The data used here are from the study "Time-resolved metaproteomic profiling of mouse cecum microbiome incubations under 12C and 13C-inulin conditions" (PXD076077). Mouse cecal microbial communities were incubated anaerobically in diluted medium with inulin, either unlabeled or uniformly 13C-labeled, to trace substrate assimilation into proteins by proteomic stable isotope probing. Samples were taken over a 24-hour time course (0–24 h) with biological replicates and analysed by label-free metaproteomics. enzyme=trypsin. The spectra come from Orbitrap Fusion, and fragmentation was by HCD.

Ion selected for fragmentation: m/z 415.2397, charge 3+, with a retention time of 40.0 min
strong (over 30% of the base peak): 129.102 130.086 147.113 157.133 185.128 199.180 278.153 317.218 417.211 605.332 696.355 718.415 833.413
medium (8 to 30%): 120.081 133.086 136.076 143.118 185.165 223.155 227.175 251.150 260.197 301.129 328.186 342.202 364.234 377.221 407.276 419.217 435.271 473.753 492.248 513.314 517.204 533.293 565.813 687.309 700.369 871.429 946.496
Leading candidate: IALLHYTDGIK
Confidence in the match: 0.99
Elemental formula: C58H94N14O16
Monoisotopic mass: 1242.6972 Da
Precursor mass error: +0.0 ppm
Matched intensity: 67%
Bond coverage: 9 of 10
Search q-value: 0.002
Neutral mass: 1242.697 Da
Cleavage: one end was not made by the enzyme
Residues the ladder does not order: T7-D8
Fragment annotation: 129.102 (y(1)-H2O), 130.086 (y(1)-NH3), 136.076 (immonium Y), 147.113 (y(1)), 157.133 (a(2)), 185.128 (b(2)), 199.180 (int. LL-CO), 223.155 (int. LH-CO), 227.175 (int. LL), 251.150 (int. LH), 260.197 (y(2)), 301.129 (int. HY), 317.218 (y(3)), 364.234 (int. LLH), 417.211 (y(7)^2+), 435.271 (int. ALLH), 473.753 (y(8)^2+), 517.204 (int. HYTD), 533.293 (y(5)), 565.813 (y(10)^2+), 696.355 (y(6)), 833.413 (y(7)), 946.496 (y(8))